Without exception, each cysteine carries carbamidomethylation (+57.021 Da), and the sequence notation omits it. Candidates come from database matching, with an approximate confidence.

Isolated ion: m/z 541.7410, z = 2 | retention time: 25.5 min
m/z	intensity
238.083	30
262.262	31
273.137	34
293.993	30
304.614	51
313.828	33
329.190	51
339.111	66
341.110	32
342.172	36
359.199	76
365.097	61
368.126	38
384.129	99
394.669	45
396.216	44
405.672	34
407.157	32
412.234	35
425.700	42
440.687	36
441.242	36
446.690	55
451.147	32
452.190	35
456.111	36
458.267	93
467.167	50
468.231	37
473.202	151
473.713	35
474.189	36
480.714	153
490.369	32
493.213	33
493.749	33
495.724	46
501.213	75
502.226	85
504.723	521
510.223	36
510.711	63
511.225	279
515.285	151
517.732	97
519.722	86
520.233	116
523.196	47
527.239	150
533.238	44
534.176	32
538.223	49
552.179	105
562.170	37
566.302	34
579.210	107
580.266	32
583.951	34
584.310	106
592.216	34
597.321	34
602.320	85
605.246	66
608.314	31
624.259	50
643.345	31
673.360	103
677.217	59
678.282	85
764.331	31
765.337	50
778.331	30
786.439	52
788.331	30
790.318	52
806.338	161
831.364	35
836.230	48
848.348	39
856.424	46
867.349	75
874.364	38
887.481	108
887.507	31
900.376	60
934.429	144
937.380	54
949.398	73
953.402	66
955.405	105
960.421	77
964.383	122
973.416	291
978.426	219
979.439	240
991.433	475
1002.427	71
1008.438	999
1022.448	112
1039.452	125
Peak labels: none
Best candidate: unassigned

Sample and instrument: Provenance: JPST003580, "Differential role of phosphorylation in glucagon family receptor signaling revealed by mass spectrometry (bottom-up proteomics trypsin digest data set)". Taxon: Homo sapiens. Sample conditions: strain: FreeStyle 293-F; material: cells; treatment: vehicle (DMSO); time: 10 min. Digestion enzyme: trypsin.